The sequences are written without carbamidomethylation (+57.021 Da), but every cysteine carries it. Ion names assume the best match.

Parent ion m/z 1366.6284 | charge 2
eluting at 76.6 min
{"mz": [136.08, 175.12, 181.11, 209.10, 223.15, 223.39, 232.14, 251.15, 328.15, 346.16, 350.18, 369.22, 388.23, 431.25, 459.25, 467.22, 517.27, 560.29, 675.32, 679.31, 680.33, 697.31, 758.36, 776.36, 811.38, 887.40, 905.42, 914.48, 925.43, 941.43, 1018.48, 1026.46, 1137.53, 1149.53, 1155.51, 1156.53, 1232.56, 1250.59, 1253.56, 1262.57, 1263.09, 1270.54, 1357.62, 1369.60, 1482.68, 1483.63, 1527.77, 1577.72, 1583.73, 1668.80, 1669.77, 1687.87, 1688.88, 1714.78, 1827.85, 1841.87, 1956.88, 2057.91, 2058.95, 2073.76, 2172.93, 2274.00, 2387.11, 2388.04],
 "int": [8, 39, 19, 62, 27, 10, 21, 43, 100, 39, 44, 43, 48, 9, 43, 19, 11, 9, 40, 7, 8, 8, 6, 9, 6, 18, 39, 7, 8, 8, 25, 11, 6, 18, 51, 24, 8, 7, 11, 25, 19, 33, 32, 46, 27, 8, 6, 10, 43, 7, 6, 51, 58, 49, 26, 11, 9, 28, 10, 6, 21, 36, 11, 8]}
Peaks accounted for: 175.12 is y1 +R, 232.14 is y2 +G, 388.23 is y4 +GV, 517.27 is y5 +E, 680.33 is y6 +Y, 811.38 is y7 +M, 925.43 is y8 +N, 1026.46 is y9 +T, 1155.51 is y10 +E, 1270.54 is y11 +D, 1369.60 is y12 +V, 1482.68 is y13 +L, 1583.73 is y14 +T, 1714.78 is y15 +M, 1827.85 is y16 +I, 1956.88 is y17 +E, 2057.91 is y18 +T, 2274.00 is y20 +TD, 1137.53 is y20 2+, 2387.11 is y21 +L, 1262.57 is y22 2+ +H, 209.10 is b2 +HA, 346.16 is b3 +H, 459.25 is b4 +L, 560.29 is b5 +T, 675.32 is b6 +D, 776.36 is b7 +T, 905.42 is b8 +E, 1018.48 is b9 +I, 1149.53 is b10 +M, 1250.59 is b11 +T, 1253.56 is y22-H2O 2+, 328.15 is b3-H2O, 758.36 is b7-H2O, 887.40 is b8-H2O, 1232.56 is b11-H2O, 181.11 is a2, 431.25 is a4, 1357.62 is parent-H2O 2+, 223.15 is internal HL-CO, 251.15 is internal HL, 467.22 is internal HLTD, 136.08 is Y immonium
Top hit: HAHLTDTEIMTLVDETNMYEGVGR
Confidence: 99%
Next best: none in contention
Formula: C115H182N32O41S2; Explained intensity: 75%; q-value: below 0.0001; From protein: Prefoldin subunit 1 (Pfdn1, Q9CWM4); Order not shown by the fragments: H1-A2, G21-V22

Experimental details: The sample under study is from Mus musculus. Sample conditions: material: male germ cells; fraction: fraction 1. Protease for the digest: trypsin. Data were collected with HCD fragmentation on Q Exactive HF.